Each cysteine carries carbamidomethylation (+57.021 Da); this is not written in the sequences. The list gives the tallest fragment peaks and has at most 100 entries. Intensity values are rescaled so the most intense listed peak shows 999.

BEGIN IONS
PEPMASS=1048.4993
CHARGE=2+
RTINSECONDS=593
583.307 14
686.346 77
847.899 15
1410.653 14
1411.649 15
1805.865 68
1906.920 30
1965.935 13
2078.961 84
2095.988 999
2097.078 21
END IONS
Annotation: -
Best candidate: unknown

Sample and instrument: The sample was obtained from Homo sapiens. Protease for the digest: trypsin. Instrument: timsTOF Pro, CID.